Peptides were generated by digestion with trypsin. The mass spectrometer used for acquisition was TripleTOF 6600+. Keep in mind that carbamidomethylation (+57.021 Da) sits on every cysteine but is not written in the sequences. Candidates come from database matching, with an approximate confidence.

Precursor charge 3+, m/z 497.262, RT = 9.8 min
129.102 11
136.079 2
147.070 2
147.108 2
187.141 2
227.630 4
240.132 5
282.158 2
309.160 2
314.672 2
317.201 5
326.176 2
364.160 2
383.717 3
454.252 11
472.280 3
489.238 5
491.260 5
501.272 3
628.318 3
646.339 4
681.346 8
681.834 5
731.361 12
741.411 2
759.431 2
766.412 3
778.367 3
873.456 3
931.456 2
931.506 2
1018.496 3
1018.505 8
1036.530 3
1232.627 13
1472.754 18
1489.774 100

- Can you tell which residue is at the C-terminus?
  Arginine, R.

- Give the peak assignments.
  454.25: y4 | 227.63: y4++ | 309.16: y5++ | 731.36: y6 | 931.46: y8 | 1018.51: y9 | 1232.63: y11 | 681.35: y12++ | 472.28: b4 | 646.34: b6 | 759.43: b7 | 873.46: b8 | 1036.53: b9 | 240.13: b2-H2O | 628.32: b6-H2O | 314.67: b6-H2O++ | 741.41: b7-H2O | 491.26: parent-H2O+++ | 1489.77: parent

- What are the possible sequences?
  #1 KETLSSINYHAAR, probability 99%

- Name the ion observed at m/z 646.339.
  m/z 646.339 is due to b6, that is, the first 6 residues (KETLSS), charge 1+.

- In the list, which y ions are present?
  y4, y5, y6, y8, y9, y11 and y12.

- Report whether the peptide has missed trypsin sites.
  Yes, 1: after K1.

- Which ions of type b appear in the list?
  b4, b6, b7, b8 and b9.